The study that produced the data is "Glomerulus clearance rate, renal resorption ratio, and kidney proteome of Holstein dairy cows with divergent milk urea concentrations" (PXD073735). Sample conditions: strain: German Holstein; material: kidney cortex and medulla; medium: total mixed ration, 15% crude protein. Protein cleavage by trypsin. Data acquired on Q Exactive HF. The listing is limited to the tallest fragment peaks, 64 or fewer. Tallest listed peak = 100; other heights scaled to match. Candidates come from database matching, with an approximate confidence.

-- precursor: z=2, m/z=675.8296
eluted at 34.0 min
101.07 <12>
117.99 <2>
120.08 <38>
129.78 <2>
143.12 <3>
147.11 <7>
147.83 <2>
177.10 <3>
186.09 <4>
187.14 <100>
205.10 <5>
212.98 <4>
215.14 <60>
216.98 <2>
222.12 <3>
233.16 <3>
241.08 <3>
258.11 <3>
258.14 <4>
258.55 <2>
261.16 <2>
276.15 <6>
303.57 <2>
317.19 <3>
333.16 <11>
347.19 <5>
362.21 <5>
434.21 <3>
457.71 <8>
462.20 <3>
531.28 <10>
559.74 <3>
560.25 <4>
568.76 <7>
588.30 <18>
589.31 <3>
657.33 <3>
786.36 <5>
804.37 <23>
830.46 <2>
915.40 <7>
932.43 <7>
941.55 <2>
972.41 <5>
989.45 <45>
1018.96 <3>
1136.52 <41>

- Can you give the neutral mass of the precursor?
  1349.645 Da, where the mass equals 2 times (m/z − 1.00728).

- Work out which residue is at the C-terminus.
  K (lysine).

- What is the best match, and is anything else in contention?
  * TLFGQESGPSAEK	very high, 99%

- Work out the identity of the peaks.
  101.07 -> Imm-Q, 120.08 -> Imm-F, 147.11 -> y1+, 177.10 -> internal-FG-CO, 186.09 -> internal-GQ, 187.14 -> a2+, 205.10 -> internal-FG, 215.14 -> b2+, 233.16 -> internal-LF-CO, 258.11 -> internal-QE, 258.14 -> y2-H2O+, 261.16 -> internal-LF, 276.15 -> y2+, 333.16 -> internal-FGQ, 347.19 -> y3+, 362.21 -> b3+, 457.71 -> y9-H2O++, 462.20 -> internal-FGQE, 531.28 -> y5+, 560.25 -> y11-NH3++, 568.76 -> y11++, 588.30 -> y6+, 786.36 -> y8-H2O+, 804.37 -> y8+, 915.40 -> y9-NH3+, 932.43 -> y9+, 989.45 -> y10+, 1136.52 -> y11+

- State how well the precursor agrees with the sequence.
  The error is -1.2 ppm relative to the theoretical m/z of 675.8304.

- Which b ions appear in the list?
  b2 and b3.

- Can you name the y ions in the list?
  y1, y2, y3, y5, y6, y8, y9, y10 and y11.